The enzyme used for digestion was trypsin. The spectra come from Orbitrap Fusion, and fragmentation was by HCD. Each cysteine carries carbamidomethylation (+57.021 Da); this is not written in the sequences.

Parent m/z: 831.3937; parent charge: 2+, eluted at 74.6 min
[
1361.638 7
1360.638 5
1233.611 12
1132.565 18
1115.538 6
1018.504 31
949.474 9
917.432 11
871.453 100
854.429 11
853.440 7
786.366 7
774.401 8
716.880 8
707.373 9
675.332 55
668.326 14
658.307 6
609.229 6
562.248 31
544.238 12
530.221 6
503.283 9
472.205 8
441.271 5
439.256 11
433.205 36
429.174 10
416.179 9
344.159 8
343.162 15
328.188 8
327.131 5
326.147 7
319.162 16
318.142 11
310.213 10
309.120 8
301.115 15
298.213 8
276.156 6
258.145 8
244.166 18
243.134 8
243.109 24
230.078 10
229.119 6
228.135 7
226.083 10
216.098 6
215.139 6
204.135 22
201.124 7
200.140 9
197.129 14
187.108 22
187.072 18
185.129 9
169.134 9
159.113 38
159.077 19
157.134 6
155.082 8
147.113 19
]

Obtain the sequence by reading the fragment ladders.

The neutral mass calculated from the precursor m/z 831.3937 and charge 2+ is 1660.773 Da.

y series read C-terminus first; origin at water plus a proton (19.018):
y1 147.113: +128.095 = K
y2 204.135: +57.022 = G
y3 319.162: +115.027 = D
y4 433.205: +114.043 = N
y5 562.248: +129.043 = E
y6 675.332: +113.084 = L/I
y7 774.401: +99.069 = V
y8 871.453: +97.052 = P
y10 1132.565: +261.112 = possibly F + N (order not shown)
y11 1233.611: +101.046 = T
Last y ion to MH+: 428.17 = a stretch of undetermined residues

b series, read from the N-terminus, starting from a proton (1.007):
b? 187.072: +186.065 = possibly W, or A + D, or E + G (order not shown)
b? 301.115: +114.043 = N
b? 429.174: +128.059 = Q
b? 530.221: +101.047 = T

From these steps alone: <gap 186.065>NQT<gap 261.112>PVLENDGK. Read L as L or I.

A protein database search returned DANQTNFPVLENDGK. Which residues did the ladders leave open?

186.065 Da is DA, whose residues add up to 186.064.
261.112 Da is NF, whose residues add up to 261.111.
Calculated mass 1660.769 Da; observed 1660.773 Da.

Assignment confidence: secure, 99%
Peak identities: 147.113 (y1); 159.077 (a2); 169.134 (internal PV-CO); 187.072 (b2); 187.108 (y2-NH3); 197.129 (internal PV); 204.135 (y2); 215.139 (internal LE-CO); 216.098 (internal TN); 230.078 (internal ND); 243.109 (internal NQ); 243.134 (internal LE); 301.115 (b3); 310.213 (internal PVL); 319.162 (y3); 326.147 (internal NQT-H2O); 344.159 (internal NQT); 416.179 (y4-NH3); 429.174 (b4); 433.205 (y4); 439.256 (internal PVLE); 472.205 (internal LEND); 530.221 (b5); 544.238 (y5-H2O); 562.248 (y5); 658.307 (y6-NH3); 668.326 (internal PVLEND); 675.332 (y6); 774.401 (y7); 853.440 (y8-H2O); 854.429 (y8-NH3); 871.453 (y8); 1115.538 (y10-NH3); 1132.565 (y10); 1233.611 (y11)